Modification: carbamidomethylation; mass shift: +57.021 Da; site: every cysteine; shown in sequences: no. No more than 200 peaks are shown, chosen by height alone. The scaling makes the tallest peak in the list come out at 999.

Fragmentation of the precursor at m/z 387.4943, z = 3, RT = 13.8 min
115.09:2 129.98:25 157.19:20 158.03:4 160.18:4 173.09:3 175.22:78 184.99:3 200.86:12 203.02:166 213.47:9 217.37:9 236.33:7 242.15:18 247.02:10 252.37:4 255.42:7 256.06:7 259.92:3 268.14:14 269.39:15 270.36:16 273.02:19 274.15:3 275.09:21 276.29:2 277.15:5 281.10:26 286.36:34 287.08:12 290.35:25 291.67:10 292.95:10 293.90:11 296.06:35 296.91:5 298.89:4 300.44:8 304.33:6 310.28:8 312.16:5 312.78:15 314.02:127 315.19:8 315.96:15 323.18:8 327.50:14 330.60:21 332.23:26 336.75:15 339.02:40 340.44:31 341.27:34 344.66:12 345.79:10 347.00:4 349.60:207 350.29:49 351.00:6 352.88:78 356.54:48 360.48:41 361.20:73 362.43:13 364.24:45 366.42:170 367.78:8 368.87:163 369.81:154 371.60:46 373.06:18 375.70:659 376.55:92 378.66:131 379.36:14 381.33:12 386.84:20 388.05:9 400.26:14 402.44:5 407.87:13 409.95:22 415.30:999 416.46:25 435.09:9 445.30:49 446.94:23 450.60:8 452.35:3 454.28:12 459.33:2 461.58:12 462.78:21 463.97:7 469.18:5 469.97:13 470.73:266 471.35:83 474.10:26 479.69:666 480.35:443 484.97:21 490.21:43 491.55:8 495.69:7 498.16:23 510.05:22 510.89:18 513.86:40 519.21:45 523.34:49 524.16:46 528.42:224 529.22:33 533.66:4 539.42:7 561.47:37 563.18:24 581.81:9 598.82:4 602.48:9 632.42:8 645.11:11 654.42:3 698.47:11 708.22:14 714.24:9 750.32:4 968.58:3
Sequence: DSEMHAEADR
Chance of being right: 0.99
Monoisotopic mass: 1159.4564 Da
Share of listed intensity explained: 41%
Backbone bonds with an ion: 7 of 9
Stretches of unproven order: M4-H5, D9-R10
Interpreted peaks: y2 at 290.35; y3 at 361.20; y4 at 490.21; y5 at 561.47; y5(2+) at 281.10; y7(2+) at 415.30; y8(2+) at 479.69; y9(2+) at 523.34; b2 at 203.02; b3 at 332.23; y8-H2O(2+) at 470.73; b3-H2O at 314.02; y6(2+) or y9(3+) at 349.60

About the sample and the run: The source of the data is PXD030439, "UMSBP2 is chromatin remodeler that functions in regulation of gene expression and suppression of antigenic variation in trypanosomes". Origin (species): Trypanosoma brucei. The study examines whether the Trypanosoma brucei zinc-finger protein UMSBP2 acts as a chromatin remodeler. Proteins binding UMSBP2 were captured from cell lysate on an affinity column carrying UMSBP2, eluted with high salt, separated by SDS-PAGE, and gel bands were identified by LC-MS/MS. Sample details: material: cell lysate; treatment: affinity pull-down with TbUMSBP2 bait; extract: high-salt eluate, SDS-PAGE gel band, tryptic digest. Digestion: trypsin. Instrument: LTQ Orbitrap (fragmentation by CID). Fragments were measured at unit resolution, so match them within 0.5 m/z.